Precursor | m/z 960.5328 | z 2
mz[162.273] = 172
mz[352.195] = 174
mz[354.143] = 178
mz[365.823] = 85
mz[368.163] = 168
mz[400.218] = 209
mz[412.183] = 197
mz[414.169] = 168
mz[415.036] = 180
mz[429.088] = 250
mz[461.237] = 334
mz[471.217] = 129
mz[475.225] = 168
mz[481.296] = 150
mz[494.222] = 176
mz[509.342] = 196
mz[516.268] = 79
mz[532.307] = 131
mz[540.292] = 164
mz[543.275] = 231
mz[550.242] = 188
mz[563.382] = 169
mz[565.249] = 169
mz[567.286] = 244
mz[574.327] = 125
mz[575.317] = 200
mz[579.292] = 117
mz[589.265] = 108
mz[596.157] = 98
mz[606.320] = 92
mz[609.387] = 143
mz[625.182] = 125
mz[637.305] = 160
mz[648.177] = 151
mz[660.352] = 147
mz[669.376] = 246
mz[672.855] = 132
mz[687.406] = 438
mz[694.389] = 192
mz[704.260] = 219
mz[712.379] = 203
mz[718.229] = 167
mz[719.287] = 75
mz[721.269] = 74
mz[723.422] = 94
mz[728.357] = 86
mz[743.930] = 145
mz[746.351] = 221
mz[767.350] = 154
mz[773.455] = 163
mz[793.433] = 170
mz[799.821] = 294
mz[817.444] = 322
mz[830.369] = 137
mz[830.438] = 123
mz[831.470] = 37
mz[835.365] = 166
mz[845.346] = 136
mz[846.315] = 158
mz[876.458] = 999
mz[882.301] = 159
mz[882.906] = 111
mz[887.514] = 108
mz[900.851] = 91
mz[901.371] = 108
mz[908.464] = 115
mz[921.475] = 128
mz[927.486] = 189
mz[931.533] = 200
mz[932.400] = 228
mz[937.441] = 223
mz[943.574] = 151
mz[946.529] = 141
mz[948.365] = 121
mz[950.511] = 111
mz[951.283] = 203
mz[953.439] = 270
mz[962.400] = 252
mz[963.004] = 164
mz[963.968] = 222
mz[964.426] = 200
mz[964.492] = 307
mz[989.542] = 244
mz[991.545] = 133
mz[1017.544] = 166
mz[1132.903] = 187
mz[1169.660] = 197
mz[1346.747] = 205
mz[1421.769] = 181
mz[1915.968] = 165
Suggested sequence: (+26.02)-TLYGLLMLLPQQSAAFK (low)
Identified fragments:
| m/z | ion |
|---|---|
| 461.237 | b4 |
| 574.327 | b5 |
| 687.406 | b6 |
| 876.458 | y8 |
| 931.533 | b8 |
| 989.542 | y9 |
| 1346.747 | y12 |

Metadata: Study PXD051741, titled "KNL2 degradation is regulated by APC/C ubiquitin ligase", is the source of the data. The sample is from Arabidopsis thaliana. Experimental condition: extract: IgG bead affinity purification, in-gel tryptic digest. Digested with trypsin. The peptides were measured on maXis.